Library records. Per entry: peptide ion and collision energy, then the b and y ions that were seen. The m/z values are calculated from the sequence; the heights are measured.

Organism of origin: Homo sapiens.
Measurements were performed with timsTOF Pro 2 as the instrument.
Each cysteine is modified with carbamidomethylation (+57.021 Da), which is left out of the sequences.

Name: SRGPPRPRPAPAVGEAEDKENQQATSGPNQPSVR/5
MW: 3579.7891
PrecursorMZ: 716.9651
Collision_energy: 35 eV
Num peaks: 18
399.217 69 y7^2
427.728 96 y8^2
452.765 97 b8^2
458.272 59 y4
471.244 32 y9^2
521.767 65 y10^2
586.331 18 y5
698.900 62 b14^2
700.374 65 y6
797.426 29 y7
854.448 91 y8
920.974 44 b18^2
941.480 28 y9
1042.528 32 y10
1113.565 58 y11
1170.594 56 b22^2
1171.054 100 y22^2
1241.623 64 y12

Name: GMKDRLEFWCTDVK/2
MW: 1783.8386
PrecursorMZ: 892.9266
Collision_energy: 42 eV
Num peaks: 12
246.181 46 y2
361.208 70 y3
432.191 21 b4
462.256 76 y4
622.286 19 y5
808.366 36 y6
830.419 64 b7
955.434 37 y7
1163.567 40 b9
1468.689 16 y11
1539.672 18 b12
1638.740 100 b13

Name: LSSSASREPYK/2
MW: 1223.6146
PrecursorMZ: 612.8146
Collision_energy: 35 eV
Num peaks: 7
407.229 42 y3
689.358 20 b7
779.405 18 y6
937.474 100 y8
1024.506 37 y9
1078.516 83 b10
1111.538 17 y10

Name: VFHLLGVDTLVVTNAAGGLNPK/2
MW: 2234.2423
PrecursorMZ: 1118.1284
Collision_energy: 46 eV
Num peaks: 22
384.203 100 b3
497.287 99 b4
528.314 11 y5
585.336 88 y6
610.371 98 b5
656.373 31 y7
667.393 11 b6
766.461 15 b7
841.453 12 y9
881.488 36 b8
942.500 10 y10
982.536 34 b9
1041.569 30 y11
1095.620 36 b10
1140.637 34 y12
1253.721 10 y13
1293.757 28 b12
1394.804 11 b13
1469.796 29 y15
1568.864 28 y16
1579.884 32 b15
1625.886 22 y17

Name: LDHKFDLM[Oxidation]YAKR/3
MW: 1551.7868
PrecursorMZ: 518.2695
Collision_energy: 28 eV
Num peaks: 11
303.214 100 y2
374.251 51 y3
378.687 45 b6^2
399.221 33 y6^2
435.229 51 b7^2
530.268 23 y8^2
537.314 56 y4
594.316 15 y9^2
684.350 48 y5
756.367 55 b6
869.452 27 b7

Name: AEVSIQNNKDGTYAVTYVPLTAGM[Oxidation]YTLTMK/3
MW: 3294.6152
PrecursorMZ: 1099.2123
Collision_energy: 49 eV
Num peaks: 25
379.201 23 y3
387.187 46 b4
500.271 13 b5
593.333 31 y5
623.315 26 y11^2
671.841 63 y12^2
710.839 40 b13^2
721.375 30 y13^2
742.373 25 b7
746.357 69 b14^2
756.396 11 y6
846.415 100 b16^2
903.431 29 y7
927.947 43 b17^2
960.453 26 y8
1031.490 56 y9
1132.538 27 y10
1133.073 12 b21^2
1257.607 13 b12
1342.675 48 y12
1420.670 25 b13
1441.743 33 y13
1491.707 48 b14
1498.741 54 y27^2
1604.806 11 y14

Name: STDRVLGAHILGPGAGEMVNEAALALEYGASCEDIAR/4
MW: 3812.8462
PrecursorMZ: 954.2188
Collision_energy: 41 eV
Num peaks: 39
246.156 18 y2
359.240 26 y3
460.215 18 b4
469.246 51 b9^2
474.267 30 y4
525.788 18 b10^2
571.251 49 y10^2
582.330 40 b11^2
603.310 7 y5
610.841 13 b12^2
687.878 7 b14^2
692.314 36 y12^2
723.397 35 b15^2
729.389 31 b7
751.907 39 b16^2
763.340 17 y6
816.429 32 b17^2
850.372 7 y7
881.949 37 b18^2
921.409 100 y8
931.483 60 b19^2
937.485 23 b9
978.431 38 y9
988.505 13 b20^2
1053.026 35 b21^2
1088.544 20 b22^2
1124.063 31 b23^2
1141.494 32 y10
1163.653 42 b11
1180.605 8 b24^2
1216.124 46 b25^2
1270.537 42 y11
1272.666 31 b26^2
1297.597 28 y25^2
1326.107 7 y26^2
1337.187 36 b27^2
1383.621 7 y12
1439.192 7 y28^2
1454.658 13 y13

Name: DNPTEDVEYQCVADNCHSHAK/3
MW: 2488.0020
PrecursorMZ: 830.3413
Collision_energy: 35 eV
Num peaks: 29
230.077 27 b2
327.130 44 b3
370.169 67 y6^2
427.190 65 y7^2
428.178 60 b4
442.241 54 y4
484.704 49 y8^2
520.222 55 y9^2
557.220 32 b5
569.757 14 y10^2
579.300 26 y5
649.772 11 y11^2
713.801 79 y12^2
739.330 66 y6
771.316 47 b7
795.333 69 y13^2
853.373 13 y7
859.854 89 y14^2
900.358 31 b8
909.388 48 y15^2
966.902 57 y16^2
968.400 86 y8
1031.423 45 y17^2
1039.437 38 y9
1081.947 100 y18^2
1130.473 54 y19^2
1191.480 11 b10
1298.536 12 y11
1426.595 12 y12

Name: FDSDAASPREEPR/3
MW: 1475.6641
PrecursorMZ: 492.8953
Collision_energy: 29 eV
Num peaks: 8
272.172 100 y2
392.209 33 y6^2
401.214 26 y3
435.725 39 y7^2
506.762 60 y9^2
564.276 14 y10^2
607.792 44 y11^2
665.305 64 y12^2

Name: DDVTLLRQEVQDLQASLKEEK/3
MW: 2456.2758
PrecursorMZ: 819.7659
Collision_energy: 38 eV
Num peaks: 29
276.155 11 y2
330.130 99 b3
405.198 21 y3
431.177 46 b4
466.756 54 y8^2
523.298 40 y9^2
533.293 9 y4
535.777 37 b9^2
544.261 21 b5
580.812 48 y10^2
585.312 25 b10^2
644.841 39 y11^2
646.377 11 y5
657.345 18 b6
733.409 10 y6
804.446 20 y7
827.426 27 b14^2
900.976 11 y15^2
932.505 10 y8
941.505 32 b8
1014.060 45 y17^2
1045.589 100 y9
1064.584 61 y18^2
1070.548 30 b9
1091.571 46 b19^2
1160.616 45 y10
1169.616 24 b10
1288.674 50 y11
1525.786 25 b13

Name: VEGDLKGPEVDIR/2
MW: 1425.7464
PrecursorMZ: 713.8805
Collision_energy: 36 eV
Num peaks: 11
288.203 100 y2
401.167 32 b4
514.251 50 b5
642.346 32 b6
699.367 68 b7
728.394 36 y6
785.415 42 y7
913.510 35 y8
1026.594 81 y9
1139.558 16 b11
1198.643 31 y11

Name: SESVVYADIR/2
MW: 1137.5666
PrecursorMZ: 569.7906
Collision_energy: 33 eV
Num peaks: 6
288.203 34 y2
403.230 100 y3
637.330 74 y5
736.399 18 y6
835.467 54 y7
922.499 49 y8